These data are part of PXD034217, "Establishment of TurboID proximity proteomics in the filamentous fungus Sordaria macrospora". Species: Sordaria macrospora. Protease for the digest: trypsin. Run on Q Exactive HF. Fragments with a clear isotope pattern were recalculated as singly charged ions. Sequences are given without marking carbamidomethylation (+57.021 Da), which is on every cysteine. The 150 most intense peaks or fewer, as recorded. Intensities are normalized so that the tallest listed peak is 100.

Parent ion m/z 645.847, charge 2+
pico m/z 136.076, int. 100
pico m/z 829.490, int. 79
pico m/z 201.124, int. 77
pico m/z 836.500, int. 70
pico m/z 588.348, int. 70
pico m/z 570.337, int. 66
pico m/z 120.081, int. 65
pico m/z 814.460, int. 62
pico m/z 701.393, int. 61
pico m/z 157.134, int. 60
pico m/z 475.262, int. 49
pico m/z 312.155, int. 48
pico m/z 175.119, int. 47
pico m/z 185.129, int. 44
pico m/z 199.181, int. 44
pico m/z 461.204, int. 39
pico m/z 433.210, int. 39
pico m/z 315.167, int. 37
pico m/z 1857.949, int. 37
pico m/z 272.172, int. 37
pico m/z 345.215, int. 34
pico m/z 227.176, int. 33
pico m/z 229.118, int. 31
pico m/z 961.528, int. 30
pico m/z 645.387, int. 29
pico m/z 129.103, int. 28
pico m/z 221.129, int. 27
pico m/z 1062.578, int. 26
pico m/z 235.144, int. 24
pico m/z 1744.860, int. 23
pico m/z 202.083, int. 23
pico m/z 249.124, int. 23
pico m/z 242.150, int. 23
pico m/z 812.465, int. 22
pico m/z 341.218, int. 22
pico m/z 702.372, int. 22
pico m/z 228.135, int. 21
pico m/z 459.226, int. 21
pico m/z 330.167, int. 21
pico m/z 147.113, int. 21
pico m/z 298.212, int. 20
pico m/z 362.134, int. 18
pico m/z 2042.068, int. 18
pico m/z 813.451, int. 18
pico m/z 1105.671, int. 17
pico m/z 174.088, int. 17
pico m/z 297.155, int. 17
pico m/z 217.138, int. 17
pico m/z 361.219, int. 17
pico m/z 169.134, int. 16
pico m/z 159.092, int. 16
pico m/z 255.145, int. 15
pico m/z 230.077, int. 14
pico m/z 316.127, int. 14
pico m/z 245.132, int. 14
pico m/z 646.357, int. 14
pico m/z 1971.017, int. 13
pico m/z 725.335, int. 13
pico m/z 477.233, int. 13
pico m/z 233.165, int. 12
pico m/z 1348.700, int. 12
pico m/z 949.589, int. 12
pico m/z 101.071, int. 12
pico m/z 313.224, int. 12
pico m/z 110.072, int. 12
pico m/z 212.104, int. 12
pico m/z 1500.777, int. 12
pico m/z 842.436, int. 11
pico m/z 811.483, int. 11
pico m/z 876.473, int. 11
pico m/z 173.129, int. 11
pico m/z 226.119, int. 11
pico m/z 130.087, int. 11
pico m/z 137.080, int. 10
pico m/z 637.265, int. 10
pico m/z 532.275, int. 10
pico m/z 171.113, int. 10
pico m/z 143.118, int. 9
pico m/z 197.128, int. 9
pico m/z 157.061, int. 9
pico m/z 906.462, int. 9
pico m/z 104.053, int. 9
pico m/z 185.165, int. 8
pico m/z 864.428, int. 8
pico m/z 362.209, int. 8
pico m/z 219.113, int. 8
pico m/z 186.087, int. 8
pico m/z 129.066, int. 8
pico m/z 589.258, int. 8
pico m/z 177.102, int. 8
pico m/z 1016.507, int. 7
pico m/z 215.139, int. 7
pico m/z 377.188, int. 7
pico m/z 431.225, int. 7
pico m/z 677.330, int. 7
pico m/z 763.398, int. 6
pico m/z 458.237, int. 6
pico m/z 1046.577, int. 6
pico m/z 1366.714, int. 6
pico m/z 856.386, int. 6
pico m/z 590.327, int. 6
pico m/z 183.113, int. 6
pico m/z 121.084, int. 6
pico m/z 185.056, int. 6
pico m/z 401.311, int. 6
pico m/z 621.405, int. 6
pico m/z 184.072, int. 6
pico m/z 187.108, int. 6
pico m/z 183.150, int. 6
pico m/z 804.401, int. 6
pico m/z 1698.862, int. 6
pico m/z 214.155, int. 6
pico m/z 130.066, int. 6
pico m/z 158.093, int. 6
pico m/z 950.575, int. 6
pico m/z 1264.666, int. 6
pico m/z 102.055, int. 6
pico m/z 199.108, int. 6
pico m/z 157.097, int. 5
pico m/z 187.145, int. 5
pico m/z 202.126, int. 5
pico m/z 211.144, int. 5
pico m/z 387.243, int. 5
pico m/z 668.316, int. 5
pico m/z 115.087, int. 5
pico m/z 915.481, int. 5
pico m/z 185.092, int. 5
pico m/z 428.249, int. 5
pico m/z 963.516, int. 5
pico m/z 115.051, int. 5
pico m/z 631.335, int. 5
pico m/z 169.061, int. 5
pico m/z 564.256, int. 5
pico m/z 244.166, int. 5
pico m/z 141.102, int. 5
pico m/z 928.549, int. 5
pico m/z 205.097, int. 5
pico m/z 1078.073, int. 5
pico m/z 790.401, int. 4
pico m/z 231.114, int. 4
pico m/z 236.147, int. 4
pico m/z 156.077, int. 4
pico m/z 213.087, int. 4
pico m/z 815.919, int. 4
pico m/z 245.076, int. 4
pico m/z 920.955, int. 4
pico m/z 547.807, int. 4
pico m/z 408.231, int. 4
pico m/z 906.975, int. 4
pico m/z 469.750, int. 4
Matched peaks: 101.071 = immonium Q, 104.053 = immonium M, 120.081 = immonium F, 121.084 = immonium F 13C, 158.093 = y1-NH3, 175.119 = y1, 201.124 = a2, 202.126 = a2 13C, 229.118 = b2, 255.145 = y2-NH3, 272.172 = y2, 312.155 = b3-H2O, 330.167 = b3, 362.209 = internal-ITF, 459.226 = b4-H2O, 477.233 = b4, 570.337 = y5, 814.460 = y7, 961.528 = y8, 1062.578 = y9
Ranking:
* DITFLMGQIPR (confidence 99%)
PTMs: none | Monoisotopic mass: 1289.6802 Da | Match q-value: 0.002 | Protein: mRNA 3'-end-processing protein RNA14 (SMACR_08606, A0A8S8ZT32) | Protein positions: 978-988 | Taxon: Sordaria macrospora | Measured neutral mass: 1289.679 Da